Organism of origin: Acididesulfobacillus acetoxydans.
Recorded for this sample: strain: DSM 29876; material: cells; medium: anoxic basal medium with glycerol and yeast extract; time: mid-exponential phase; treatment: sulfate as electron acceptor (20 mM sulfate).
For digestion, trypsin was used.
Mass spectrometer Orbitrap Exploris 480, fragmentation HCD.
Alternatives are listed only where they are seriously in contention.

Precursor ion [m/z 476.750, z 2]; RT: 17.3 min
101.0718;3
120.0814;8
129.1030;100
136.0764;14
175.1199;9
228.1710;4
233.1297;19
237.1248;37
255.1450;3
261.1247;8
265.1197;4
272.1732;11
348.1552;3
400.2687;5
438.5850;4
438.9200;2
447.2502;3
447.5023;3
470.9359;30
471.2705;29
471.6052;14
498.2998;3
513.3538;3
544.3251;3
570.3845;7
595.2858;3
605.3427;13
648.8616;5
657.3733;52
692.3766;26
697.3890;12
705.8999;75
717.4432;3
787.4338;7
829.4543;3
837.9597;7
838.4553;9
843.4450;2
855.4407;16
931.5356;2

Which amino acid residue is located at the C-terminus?
Arginine, written R.

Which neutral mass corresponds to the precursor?
Take the m/z, subtract 1.00728, multiply what remains by 2, and you get 951.485 Da.

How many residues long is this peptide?
Peptide length = 8 residues.

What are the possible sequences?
{"PYSPYGLR": "fairly high, 95%"}

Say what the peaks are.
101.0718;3 n/a
120.0814;8 n/a
129.1030;100 n/a
136.0764;14 immonium Y
175.1199;9 y1+
228.1710;4 n/a
233.1297;19 a2+
237.1248;37 n/a
255.1450;3 n/a
261.1247;8 b2+
265.1197;4 n/a
272.1732;11 n/a
348.1552;3 b3+
400.2687;5 n/a
438.5850;4 n/a
438.9200;2 n/a
447.2502;3 n/a
447.5023;3 n/a
470.9359;30 n/a
471.2705;29 n/a
471.6052;14 n/a
498.2998;3 n/a
513.3538;3 n/a
544.3251;3 n/a
570.3845;7 n/a
595.2858;3 n/a
605.3427;13 y5+
648.8616;5 n/a
657.3733;52 n/a
692.3766;26 y6+
697.3890;12 n/a
705.8999;75 n/a
717.4432;3 n/a
787.4338;7 n/a
829.4543;3 n/a
837.9597;7 n/a
838.4553;9 n/a
843.4450;2 n/a
855.4407;16 y7+
931.5356;2 n/a

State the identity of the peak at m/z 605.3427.
The peak at m/z 605.3427 comes from y5+, that is, the last 5 residues (PYGLR), charge 1+.

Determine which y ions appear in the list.
y1, y5, y6 and y7.

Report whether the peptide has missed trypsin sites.
None present.